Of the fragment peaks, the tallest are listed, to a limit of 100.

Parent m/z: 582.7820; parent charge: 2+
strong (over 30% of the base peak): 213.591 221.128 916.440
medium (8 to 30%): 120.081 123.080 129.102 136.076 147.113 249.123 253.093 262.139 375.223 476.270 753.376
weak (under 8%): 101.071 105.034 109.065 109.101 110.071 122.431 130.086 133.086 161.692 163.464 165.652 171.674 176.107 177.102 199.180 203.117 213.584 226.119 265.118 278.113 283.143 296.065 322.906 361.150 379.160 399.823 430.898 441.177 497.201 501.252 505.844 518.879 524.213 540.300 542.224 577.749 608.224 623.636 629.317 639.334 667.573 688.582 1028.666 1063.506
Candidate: TFYNYTIDK - 99%
Modifications: none | Calculated mass: 1163.5499 Da | Explained intensity: 69% | Cleavages seen: 8 of 8 | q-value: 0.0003 | Species: Synechocystis sp. | Precursor neutral mass: 1163.549 Da | Stretches of unproven order: none
Fragment assignments: 147.113: y1, 262.139: y2, 375.223: y3, 476.270: y4, 639.334: y5, 753.376: y6, 916.440: y7, 1063.506: y8, 249.123: b2, 129.102: y1-H2O, 130.086: y1-NH3, 221.128: a2, 265.118: int. YT, 278.113: int. YN, 361.150: int. NYT-H2O, 379.160: int. NYT, 441.177: int. YNY, 542.224: int. YNYT, 120.081: imm. F, 136.076: imm. Y

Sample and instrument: The origin of the sample is Synechocystis sp. PCC 6803. The study combined ribosome profiling and deep proteomics to identify nested genes in the cyanobacterium Synechocystis sp. PCC 6803. FLAG-tagged proteins, including nested-gene products and their host-gene products, with sfGFP-FLAG as control, were expressed from a rhamnose-inducible plasmid and subjected to anti-FLAG co-immunoprecipitation in triplicate. Conditions of this sample: strain: PCC 6803 wild type; material: cells; genotype: wild type carrying rhamnose-inducible FLAG-tagged protein plasmid; medium: CD medium, high-density cultivation; time: 24 h after rhamnose induction; extract: anti-FLAG co-immunoprecipitation eluate. Enzyme used for proteolysis: trypsin. Spectra from Q Exactive HF. Where isotope peaks gave a fragment's charge, it was converted to its singly charged m/z.